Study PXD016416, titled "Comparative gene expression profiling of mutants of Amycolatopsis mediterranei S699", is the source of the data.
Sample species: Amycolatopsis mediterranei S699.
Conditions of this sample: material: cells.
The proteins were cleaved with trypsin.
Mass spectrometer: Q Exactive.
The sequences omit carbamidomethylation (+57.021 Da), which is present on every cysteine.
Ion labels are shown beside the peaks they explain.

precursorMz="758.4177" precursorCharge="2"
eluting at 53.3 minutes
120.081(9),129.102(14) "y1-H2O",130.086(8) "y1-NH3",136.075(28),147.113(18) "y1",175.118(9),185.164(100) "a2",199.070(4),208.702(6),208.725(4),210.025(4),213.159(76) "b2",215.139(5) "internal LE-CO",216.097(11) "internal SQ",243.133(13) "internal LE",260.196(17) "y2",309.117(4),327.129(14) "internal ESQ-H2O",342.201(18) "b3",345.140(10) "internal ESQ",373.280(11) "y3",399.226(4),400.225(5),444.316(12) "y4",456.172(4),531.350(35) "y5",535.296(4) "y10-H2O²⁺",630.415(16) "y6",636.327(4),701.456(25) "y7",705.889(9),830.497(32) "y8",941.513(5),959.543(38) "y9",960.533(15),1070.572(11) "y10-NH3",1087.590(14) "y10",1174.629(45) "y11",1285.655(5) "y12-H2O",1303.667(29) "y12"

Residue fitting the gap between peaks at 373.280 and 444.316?
The gap is 71.036, which matches alanine (A), residue mass 71.037.

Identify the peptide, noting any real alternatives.
VLESQEEAVSAILK (99%)

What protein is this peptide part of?
Dihydroxy-acid dehydratase (ilvD, A0A9R0U763), residues 456 to 469.